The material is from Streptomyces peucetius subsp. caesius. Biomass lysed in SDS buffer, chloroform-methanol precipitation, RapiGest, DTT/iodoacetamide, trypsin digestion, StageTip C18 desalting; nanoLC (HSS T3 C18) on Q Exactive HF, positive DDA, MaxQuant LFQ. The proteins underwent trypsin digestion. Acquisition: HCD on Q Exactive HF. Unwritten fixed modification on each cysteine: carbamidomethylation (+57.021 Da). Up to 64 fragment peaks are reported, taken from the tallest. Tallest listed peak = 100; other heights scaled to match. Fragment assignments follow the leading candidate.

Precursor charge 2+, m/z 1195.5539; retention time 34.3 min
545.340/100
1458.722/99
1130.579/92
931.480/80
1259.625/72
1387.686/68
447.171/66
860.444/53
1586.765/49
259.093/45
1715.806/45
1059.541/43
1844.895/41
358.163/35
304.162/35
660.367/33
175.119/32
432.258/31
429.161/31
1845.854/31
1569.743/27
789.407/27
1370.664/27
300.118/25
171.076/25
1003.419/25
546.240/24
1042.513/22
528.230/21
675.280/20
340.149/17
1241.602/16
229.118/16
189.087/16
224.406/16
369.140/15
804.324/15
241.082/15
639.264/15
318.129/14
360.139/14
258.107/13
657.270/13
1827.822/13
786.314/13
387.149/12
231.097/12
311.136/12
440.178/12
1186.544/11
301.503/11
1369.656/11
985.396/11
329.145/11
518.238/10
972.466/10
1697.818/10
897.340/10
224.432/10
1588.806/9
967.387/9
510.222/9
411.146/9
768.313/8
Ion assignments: 171.076: b2-H2O, 175.119: y1, 189.087: b2, 229.118: int. EV, 231.097: int. TE, 241.082: int. EE-H2O, 258.107: int. EQ, 259.093: int. EE, 300.118: b3-H2O, 304.162: y2, 311.136: int. EQA-H2O, 318.129: b3, 329.145: int. EQA, 340.149: int. EEV-H2O, 358.163: int. EEV, 360.139: int. TEE, 369.140: int. EEQ-H2O, 387.149: int. EEQ, 429.161: b4-H2O, 432.258: y3, 447.171: b4, 528.230: b5-H2O, 545.340: y4, 546.240: b5, 657.270: b6-H2O, 660.367: y5, 675.280: b6, 786.314: b7-H2O, 789.407: y6, 804.324: b7, 860.444: y7, 931.480: y8, 972.466: y17^2, 1003.419: b9, 1042.513: y9-NH3, 1059.541: y9, 1130.579: y10, 1186.544: p-H2O^2, 1241.602: y11-H2O, 1259.625: y11, 1369.656: y12-H2O, 1370.664: y12-NH3, 1387.686: y12, 1458.722: y13, 1569.743: y14-NH3, 1586.765: y14, 1697.818: y15-H2O, 1715.806: y15, 1827.822: y16-NH3
Proposed sequence: STEEVEEQAQEAQAAEDLKER, 99%
Calculated monoisotopic mass: 2389.0881 Da
Error: +2.2 ppm
Share of listed intensity explained: 88%
Measured neutral mass: 2389.093 Da